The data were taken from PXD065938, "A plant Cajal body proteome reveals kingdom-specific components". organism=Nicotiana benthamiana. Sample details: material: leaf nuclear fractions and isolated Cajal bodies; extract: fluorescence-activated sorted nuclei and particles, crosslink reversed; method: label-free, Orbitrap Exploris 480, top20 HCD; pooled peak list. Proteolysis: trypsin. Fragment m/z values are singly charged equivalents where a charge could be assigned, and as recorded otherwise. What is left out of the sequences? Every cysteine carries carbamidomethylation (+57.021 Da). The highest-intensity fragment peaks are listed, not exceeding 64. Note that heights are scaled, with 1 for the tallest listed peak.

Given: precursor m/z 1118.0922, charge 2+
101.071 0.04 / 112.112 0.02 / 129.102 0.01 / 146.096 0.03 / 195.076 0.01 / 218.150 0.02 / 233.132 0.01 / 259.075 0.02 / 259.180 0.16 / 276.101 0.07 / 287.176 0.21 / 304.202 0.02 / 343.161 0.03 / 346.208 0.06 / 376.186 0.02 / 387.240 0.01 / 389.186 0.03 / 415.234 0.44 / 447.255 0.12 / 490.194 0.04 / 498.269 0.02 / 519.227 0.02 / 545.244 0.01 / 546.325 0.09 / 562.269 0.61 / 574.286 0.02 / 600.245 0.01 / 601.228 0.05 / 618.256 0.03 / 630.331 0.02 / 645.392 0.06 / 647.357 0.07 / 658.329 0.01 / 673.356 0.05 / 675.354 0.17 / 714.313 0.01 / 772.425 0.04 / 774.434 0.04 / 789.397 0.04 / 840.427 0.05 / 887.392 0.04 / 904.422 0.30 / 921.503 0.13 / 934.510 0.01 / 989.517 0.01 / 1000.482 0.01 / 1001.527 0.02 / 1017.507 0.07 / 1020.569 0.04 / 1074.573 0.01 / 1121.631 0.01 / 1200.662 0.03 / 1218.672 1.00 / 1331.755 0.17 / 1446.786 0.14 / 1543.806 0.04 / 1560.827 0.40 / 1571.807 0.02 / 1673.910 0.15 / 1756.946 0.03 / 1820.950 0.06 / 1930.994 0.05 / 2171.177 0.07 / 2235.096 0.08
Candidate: [Delta:H(2)C(2)]-LFQM[Oxidation]INDLPTVFEVVTGAAK (more likely than not, 70%)
Peak identities:
101.071	imm Q
112.112	a1
129.102	y1-H2O
218.150	y2
259.180	a2
276.101	internal QM[Oxidation]
287.176	b2
343.161	internal IND
346.208	y4
376.186	internal VFE
387.240	a3
389.186	internal QM[Oxidation]I
415.234	b3
447.255	y5
490.194	internal M[Oxidation]IND
498.269	b4-CH4SO
545.244	b4-NH3
546.325	y6
562.269	b4
574.286	internal PTVFE
645.392	y7
647.357	a5
658.329	b5-NH3
673.356	internal PTVFEV
675.354	b5
774.434	y8
789.397	b6
840.427	b7-CH4SO
887.392	b7-NH3
904.422	b7
921.503	y9
989.517	a8
1000.482	b8-NH3
1017.507	b8
1020.569	y10
1200.662	y12-H2O
1218.672	y12
1331.755	y13
1446.786	y14
1543.806	y15-NH3
1560.827	y15
1673.910	y16
1756.946	y17-CH4SO
1820.950	y17
1930.994	y18-H2O